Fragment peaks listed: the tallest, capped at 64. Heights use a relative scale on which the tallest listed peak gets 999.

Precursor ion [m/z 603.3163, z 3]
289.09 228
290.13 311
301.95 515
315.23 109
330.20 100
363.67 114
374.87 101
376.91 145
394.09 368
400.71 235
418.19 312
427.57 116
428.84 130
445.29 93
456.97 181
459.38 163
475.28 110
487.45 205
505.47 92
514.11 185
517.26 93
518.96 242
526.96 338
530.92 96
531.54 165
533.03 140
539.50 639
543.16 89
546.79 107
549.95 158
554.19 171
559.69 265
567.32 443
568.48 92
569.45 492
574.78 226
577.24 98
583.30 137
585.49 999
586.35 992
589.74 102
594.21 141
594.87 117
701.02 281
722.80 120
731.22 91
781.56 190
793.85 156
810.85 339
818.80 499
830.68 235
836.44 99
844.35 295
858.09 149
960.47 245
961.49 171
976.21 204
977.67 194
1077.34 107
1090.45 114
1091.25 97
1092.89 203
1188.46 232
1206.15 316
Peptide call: VM[Oxidation]TFKIVELEPSENR
Match confidence: confident
Modifications: oxidation on M2
Theoretical neutral mass: 1806.9186 Da
Precursor error: +4.7 ppm
Explained intensity: 18%
Backbone bonds with an ion: 7 of 14
Precursor neutral mass: 1806.927 Da
Stretches of unproven order: V1-M2, T3-V7, P11-S12, N14-R15
Annotation: 289.09 [y2 +NR]; 418.19 [y3 +E]; 301.95 [y5 2+ +PS]; 731.22 [y6 +E]; 844.35 [y7 +L]; 487.45 [y8 2+ +E]; 781.56 [y13 2+]; 539.50 [b9 2+]; 594.87 [b10-H2O 2+]

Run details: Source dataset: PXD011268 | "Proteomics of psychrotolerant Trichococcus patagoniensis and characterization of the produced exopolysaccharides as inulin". Taxon: Trichococcus patagoniensis. Experimental condition: strain: DSM 18806T; material: cells; treatment: growth at 0 °C; extract: French press lysate, in-gel tryptic digest; fraction: gel slice c. The proteins underwent trypsin digestion. Fragmentation was carried out by CID, with LTQ Orbitrap as the instrument. Fragment tolerance: 0.5 m/z.